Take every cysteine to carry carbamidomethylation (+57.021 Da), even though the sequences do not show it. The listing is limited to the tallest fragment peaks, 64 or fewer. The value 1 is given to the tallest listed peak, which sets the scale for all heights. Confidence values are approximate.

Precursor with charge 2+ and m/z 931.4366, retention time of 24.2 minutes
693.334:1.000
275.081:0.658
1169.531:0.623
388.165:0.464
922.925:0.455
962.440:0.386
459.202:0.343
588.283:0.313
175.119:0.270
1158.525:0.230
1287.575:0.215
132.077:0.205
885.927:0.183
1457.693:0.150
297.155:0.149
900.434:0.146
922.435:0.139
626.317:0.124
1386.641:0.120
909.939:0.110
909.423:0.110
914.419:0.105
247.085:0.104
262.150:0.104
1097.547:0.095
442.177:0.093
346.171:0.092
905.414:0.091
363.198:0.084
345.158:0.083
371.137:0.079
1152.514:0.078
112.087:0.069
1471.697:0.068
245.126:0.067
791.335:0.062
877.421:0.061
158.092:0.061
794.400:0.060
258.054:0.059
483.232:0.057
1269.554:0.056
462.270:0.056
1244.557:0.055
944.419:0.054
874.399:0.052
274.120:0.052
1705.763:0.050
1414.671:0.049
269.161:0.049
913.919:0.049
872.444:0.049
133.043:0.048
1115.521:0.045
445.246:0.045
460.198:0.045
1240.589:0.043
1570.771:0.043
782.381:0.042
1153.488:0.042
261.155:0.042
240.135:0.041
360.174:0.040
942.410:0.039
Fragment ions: 175.119 = y1+ +R | 262.150 = y2+ +S | 363.198 = y3+ +T | 462.270 = y4+ +V | 693.334 = y6+ +AC | 905.414 = y8+ +PD | 962.440 = y9+ +G | 588.283 = y11++ +GR | 794.400 = y15++ | 275.081 = b2+ +NC | 388.165 = b3+ +L | 459.202 = b4+ +A | 900.434 = b8+ | 1169.531 = b11+ +GPD | 158.092 = y1-NH3+ | 245.126 = y2-NH3+ | 346.171 = y3-NH3+ | 445.246 = y4-NH3+ | 791.335 = y7-NH3+ | 944.419 = y9-H2O+ | 1158.525 = y11-NH3+ | 1287.575 = y12-NH3+ | 1386.641 = y13-NH3+ | 1457.693 = y14-NH3+ | 1570.771 = y15-NH3+ | 258.054 = b2-NH3+ | 371.137 = b3-NH3+ | 442.177 = b4-NH3+ | 1152.514 = b11-NH3+ | 247.085 = a2+ | 360.174 = a3+ | 872.444 = a8+ | 922.435 = precursor-H2O++ | 922.925 = precursor-NH3++ | 274.120 = CL internal | 345.158 = CLA internal | 112.087 = Imm-R-NH3 | 133.043 = Imm-C(cam)
Best match: NCLAVEGRGPDACVTSR
ID confidence: near certain
Precursor mass error: +0.8 ppm | Explained intensity: 78% | Order not shown by the fragments: N1-C2, V5-E6, G7-R8, P10-D11, A12-C13

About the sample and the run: Sample conditions: run type: standard. Fragmentation type: HCD. The sample consists of synthetic peptides.